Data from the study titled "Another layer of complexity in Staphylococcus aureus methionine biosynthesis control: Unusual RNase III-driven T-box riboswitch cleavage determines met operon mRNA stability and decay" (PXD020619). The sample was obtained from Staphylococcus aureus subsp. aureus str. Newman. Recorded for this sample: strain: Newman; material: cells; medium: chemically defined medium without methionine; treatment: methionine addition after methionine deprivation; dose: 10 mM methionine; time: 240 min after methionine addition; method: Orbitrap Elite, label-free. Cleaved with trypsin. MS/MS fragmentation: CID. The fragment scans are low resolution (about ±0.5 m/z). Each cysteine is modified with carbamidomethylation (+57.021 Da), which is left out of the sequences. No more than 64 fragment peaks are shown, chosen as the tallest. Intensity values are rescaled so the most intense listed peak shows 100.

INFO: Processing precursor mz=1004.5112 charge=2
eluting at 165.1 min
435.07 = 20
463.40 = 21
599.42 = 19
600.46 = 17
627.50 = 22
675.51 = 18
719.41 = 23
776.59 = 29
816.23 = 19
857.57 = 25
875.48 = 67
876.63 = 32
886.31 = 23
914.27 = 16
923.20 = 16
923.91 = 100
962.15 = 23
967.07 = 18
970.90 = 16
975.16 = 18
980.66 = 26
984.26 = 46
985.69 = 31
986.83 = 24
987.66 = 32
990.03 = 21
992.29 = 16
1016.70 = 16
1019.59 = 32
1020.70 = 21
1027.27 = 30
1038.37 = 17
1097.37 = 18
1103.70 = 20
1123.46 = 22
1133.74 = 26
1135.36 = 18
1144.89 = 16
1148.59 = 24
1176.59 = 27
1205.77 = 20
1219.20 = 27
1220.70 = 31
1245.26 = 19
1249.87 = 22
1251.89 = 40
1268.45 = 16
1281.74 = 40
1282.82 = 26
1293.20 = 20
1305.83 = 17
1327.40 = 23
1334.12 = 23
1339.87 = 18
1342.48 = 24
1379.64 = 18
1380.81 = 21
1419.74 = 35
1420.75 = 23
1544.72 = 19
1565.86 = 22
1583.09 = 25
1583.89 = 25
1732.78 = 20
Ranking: {"LVVLYDSN(deam)DISLDGELNK": "leaning, 70%"}
Observed mass: 2007.008 Da
Fragment matches: 675.51 (y6 or a6), 857.57 (y8-H2O), 875.48 (y8), 876.63 (y8 iso1), 1103.70 (y10), 1133.74 (b10), 1220.70 (b11), 1305.83 (y12), 1565.86 (y14-H2O)